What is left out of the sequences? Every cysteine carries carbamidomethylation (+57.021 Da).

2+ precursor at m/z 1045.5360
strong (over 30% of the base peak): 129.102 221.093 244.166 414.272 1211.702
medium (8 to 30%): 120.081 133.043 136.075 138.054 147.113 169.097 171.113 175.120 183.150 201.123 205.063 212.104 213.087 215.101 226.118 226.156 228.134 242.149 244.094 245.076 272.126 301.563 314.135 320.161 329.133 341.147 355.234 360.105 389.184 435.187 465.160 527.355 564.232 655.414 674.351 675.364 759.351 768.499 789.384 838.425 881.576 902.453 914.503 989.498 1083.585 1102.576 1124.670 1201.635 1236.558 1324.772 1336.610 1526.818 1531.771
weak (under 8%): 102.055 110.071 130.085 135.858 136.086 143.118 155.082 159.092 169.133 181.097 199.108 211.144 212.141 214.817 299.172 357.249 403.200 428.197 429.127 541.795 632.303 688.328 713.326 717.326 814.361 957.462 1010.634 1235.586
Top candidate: YGVDEDSLSNELLQLGLPK (near certain, 99%)
Theoretical neutral mass: 2089.0579 Da; Share of listed intensity explained: 45%; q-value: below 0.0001; Measured neutral mass: 2089.057 Da
Peak annotations: 102.055 [imm E], 129.102 [y1-H2O], 130.085 [y1-NH3], 136.075 [imm Y], 147.113 [y1], 221.093 [b2], 226.156 [y2-H2O], 244.166 [y2], 272.126 [internal GVD], 299.172 [internal QLG], 320.161 [b3], 355.234 [internal LLQ], 357.249 [y3], 360.105 [internal DED], 414.272 [y4], 435.187 [b4], 527.355 [y5], 564.232 [b5], 655.414 [y6], 768.499 [y7], 881.576 [y8], 1010.634 [y9], 1124.670 [y10], 1211.702 [y11], 1324.772 [y12]

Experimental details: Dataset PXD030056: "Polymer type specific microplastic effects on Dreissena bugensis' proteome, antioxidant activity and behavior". Biological source: Dreissena rostriformis bugensis. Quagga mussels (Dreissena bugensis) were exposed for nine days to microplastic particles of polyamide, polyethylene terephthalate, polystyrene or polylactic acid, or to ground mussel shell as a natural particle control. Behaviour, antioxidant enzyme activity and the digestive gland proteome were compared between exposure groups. Sample details: material: digestive gland. Digestion of the proteins employed trypsin. Analysis was carried out on Q Exactive HF-X.